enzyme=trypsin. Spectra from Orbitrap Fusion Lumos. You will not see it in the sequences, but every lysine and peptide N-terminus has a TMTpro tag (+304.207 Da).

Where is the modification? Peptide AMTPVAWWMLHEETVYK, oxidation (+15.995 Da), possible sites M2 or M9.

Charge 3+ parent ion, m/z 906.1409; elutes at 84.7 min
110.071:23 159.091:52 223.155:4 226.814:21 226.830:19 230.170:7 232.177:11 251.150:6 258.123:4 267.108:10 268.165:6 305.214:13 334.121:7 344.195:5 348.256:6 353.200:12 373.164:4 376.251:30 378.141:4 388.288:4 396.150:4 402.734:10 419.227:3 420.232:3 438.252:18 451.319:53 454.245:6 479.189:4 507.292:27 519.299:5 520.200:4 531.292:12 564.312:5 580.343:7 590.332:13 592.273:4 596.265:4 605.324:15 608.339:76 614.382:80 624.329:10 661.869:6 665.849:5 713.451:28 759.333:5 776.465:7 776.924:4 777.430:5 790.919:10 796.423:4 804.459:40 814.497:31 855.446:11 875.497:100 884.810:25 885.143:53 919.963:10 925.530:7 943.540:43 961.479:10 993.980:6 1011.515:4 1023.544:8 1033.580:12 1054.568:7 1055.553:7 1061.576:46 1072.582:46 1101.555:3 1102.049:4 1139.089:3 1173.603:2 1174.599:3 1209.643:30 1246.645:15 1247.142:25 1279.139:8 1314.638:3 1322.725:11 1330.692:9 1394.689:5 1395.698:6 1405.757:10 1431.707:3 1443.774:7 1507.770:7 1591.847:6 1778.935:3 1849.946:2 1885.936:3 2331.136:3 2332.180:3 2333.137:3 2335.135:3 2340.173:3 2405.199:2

Modification at M9 explains b3 at 608.339, b6 at 875.497 and b7 at 1061.576; modification at M2 does not. The position is M9, as in AMTPVAWWM[Oxidation]LHEETVYK.

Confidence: 0.99
Peaks accounted for:
451.32 → y1 +K
614.38 → y2 +Y
713.45 → y3 +V
814.50 → y4 +T
943.54 → y5 +E
1072.58 → y6 +E
1209.64 → y7 +H
605.32 → y7++
1322.73 → y8 +L
661.87 → y8++
376.25 → b1 +A
507.29 → b2 +M
608.34 → b3 +T
804.46 → b5 +PV
875.50 → b6 +A
1061.58 → b7 +W
1394.69 → b9 +WM[Oxidation]
1507.77 → b10 +L
925.53 → y5-H2O
1054.57 → y6-H2O
1055.55 → y6-NH3
1405.76 → y9-CH4SO
1591.85 → y10-CH4SO
590.33 → b3-H2O
1330.69 → b9-CH4SO
1443.77 → b10-CH4SO
348.26 → a1
580.34 → a3
776.47 → a5
1033.58 → a7
884.81 → prec-CH4SO+++
223.16 → LH-CO internal
251.15 → LH internal
258.12 → AW internal
267.11 → HE internal
268.17 → PVA internal
334.12 → WM[Oxidation] internal
373.16 → WW internal
378.14 → HEE-H2O internal
396.15 → HEE internal
454.25 → PVAW internal
520.20 → WWM[Oxidation] internal
110.07 → imm. H
159.09 → imm. W
305.21 → whole tag
885.14 → prec-CH4SO+++ iso1
1395.70 → b9 iso1